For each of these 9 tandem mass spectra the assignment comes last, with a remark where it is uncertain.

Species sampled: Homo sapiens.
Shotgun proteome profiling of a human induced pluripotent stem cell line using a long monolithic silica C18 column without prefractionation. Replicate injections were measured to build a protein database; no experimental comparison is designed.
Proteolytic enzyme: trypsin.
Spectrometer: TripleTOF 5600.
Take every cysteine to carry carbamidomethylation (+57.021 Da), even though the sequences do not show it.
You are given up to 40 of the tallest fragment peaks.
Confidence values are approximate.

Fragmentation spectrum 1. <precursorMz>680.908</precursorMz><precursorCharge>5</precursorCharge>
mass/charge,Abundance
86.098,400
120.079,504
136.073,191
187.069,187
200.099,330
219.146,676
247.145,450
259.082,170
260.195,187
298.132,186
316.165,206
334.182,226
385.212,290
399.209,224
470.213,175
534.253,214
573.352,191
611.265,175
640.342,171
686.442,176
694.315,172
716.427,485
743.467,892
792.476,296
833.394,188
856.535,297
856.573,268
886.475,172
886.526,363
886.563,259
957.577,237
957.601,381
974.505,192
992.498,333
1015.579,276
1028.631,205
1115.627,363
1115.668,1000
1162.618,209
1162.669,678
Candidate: CFGFVTYSNVEEADAAMAASPHAVDGNTVELK
Estimated probability: 0.60
Other candidates: none
Interpreted peaks:
imm(L/I): 86.098
imm(F): 120.079
imm(Y): 136.073
y2: 260.195
b5: 611.265
y12^2: 640.342
b6-H2O: 694.315
y9: 974.505

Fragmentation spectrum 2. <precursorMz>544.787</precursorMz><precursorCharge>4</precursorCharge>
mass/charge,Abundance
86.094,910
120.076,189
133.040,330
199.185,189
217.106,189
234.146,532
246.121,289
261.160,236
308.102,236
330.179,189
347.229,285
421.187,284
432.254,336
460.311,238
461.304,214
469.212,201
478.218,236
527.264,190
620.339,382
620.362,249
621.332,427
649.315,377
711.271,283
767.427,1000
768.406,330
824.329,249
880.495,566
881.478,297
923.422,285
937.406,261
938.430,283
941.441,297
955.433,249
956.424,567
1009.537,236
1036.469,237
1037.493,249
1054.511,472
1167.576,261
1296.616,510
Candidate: ILACHGTDSVLELFCILSK
Estimated probability: 0.99
Other candidates: none
Interpreted peaks:
imm(L/I): 86.094
y2: 234.146
int LF: 261.160
y3: 347.229
int LFC: 421.187
y4: 460.311
b9-H2O^2: 469.212
b9^2: 478.218
y5: 620.339
y6: 767.427
y7: 880.495
b9-H2O: 937.406
b9: 955.433
y8: 1009.537
b10-H2O: 1036.469
b10: 1054.511
b11: 1167.576
b12: 1296.616

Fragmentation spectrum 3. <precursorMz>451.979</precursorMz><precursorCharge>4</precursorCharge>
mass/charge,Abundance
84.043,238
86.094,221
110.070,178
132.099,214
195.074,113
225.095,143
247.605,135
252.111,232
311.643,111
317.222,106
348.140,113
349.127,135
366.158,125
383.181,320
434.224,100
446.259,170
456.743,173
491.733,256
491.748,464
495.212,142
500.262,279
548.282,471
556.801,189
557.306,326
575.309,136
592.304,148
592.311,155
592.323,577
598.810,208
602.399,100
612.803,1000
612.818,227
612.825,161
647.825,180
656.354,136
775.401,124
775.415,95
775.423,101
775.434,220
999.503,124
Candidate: HNNQQALSHSIEEGLK
Estimated probability: 0.99
Other candidates: none
Interpreted peaks:
imm(L/I): 86.094
imm(H): 110.070
b4^2: 247.605
b2: 252.111
b5^2: 311.643
y3: 317.222
b3-H2O: 348.140
b3-NH3: 349.127
b3: 366.158
y4: 446.259
y8^2: 456.743
y9-NH3^2: 491.748
y9^2: 500.262
y10-NH3^2: 548.282
y10^2: 556.801
y5-H2O: 557.306
y5: 575.309
y11^2: 592.323
y12-NH3^2: 647.825
y12^2: 656.354
y7: 775.423
y9: 999.503

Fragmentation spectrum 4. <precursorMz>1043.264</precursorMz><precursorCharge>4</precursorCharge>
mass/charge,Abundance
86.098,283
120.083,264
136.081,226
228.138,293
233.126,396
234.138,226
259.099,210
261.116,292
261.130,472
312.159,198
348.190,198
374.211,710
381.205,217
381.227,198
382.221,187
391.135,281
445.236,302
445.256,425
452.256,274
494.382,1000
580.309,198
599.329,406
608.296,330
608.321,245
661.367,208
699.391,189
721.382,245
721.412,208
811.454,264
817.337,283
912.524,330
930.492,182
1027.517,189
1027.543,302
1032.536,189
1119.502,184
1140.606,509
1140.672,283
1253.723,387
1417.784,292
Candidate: VQEAACSAFATLEEEACTELVPYLAYILDTLVFAFSK
Estimated probability: 0.60
Other candidates: none
Interpreted peaks:
imm(L/I): 86.098
imm(F): 120.083
b2: 228.138
int PYL: 374.211
y4: 452.256
y5: 599.329
b8: 817.337
y8: 912.524
y9: 1027.543
b11-NH3: 1119.502
y11: 1253.723

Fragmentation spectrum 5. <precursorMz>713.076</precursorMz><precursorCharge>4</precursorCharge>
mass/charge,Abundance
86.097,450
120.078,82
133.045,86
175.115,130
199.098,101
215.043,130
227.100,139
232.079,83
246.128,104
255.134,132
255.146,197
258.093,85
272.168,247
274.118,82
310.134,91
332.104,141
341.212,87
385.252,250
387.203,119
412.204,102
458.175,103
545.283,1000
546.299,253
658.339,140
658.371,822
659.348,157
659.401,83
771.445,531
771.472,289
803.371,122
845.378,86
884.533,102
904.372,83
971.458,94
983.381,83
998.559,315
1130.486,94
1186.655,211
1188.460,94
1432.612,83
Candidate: ACGNMFGLMHGTCPETSGGLLICLPR
Estimated probability: 0.90
Other candidates: none
Interpreted peaks:
imm(L/I): 86.097
imm(F): 120.078
y1: 175.115
int PE: 227.100
y2-NH3: 255.146
y2: 272.168
int IC: 274.118
y3: 385.252
int LIC: 387.203
y4: 545.283
y5: 658.371
y6: 771.445
y7: 884.533
b19^2: 983.381
y11: 1186.655

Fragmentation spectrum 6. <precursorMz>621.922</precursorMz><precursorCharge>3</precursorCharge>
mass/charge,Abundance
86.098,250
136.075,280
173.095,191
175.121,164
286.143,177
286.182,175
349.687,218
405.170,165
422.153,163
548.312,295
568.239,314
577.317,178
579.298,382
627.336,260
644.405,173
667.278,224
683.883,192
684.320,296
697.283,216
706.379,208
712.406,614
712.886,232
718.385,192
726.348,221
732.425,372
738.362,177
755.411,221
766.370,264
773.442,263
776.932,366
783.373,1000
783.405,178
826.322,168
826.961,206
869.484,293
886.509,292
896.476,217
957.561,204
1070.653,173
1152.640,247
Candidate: GLCNFLMSDEEYDDR
Estimated probability: 0.90
Other candidates: none
Interpreted peaks:
imm(L/I): 86.098
imm(Y): 136.075
y1: 175.121
y3: 405.170
y4: 568.239
y5: 697.283
y6: 826.322

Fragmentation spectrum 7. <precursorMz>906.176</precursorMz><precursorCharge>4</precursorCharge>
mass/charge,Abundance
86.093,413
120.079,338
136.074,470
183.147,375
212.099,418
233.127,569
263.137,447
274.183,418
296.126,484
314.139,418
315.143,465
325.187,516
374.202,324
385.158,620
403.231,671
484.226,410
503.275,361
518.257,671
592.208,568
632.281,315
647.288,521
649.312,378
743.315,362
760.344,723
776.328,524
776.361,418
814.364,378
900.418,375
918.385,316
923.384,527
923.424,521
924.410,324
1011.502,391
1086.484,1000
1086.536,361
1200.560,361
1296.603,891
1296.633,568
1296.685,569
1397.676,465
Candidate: ASPNSFWQPYIQTLPSEYDTPLYFEEDEVR
Estimated probability: 0.90
Other candidates: none
Interpreted peaks:
imm(F): 120.079
imm(Y): 136.074
y2: 274.183
y5-H2O^2: 315.143
y3: 403.231
y4: 518.257
int PNSFW: 632.281
y5: 647.288
int PNSFWQ: 760.344
y6: 776.328
b8-H2O: 900.418
y7: 923.424
y8: 1086.484
y10: 1296.603
y11: 1397.676

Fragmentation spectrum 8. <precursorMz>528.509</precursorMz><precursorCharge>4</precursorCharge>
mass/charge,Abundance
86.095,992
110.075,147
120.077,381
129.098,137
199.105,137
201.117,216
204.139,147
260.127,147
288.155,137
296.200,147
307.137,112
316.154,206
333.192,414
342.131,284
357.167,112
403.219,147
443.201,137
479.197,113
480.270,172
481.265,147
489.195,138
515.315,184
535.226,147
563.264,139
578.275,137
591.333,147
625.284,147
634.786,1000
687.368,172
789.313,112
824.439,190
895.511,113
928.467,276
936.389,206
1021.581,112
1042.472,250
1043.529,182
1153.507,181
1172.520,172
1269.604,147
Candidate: SDIYVCMISFAHNVAAQGK
Estimated probability: 0.60
Other candidates: none
Interpreted peaks:
imm(L/I): 86.095
a3: 288.155
b3: 316.154
int SFAH: 443.201
b5: 578.275
y7: 687.368
y8: 824.439

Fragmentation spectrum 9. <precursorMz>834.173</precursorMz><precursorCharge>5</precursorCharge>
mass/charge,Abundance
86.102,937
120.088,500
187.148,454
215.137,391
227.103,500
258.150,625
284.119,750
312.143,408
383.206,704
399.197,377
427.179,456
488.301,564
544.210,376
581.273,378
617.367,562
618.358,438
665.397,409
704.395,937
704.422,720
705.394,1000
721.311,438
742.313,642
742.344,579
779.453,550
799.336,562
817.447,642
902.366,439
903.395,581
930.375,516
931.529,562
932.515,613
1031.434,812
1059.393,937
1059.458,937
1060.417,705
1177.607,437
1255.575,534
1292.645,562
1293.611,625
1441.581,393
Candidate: SRDNGPDGMEPEGVIESNWNEIVDSFDDMNLSESLLR
Estimated probability: 0.60
Other candidates: none
Interpreted peaks:
y5: 617.367
y6: 704.395
b14^2: 721.311
b7: 742.313
b8: 799.336
b9: 930.375
y8: 931.529
y10: 1177.607
b14: 1441.581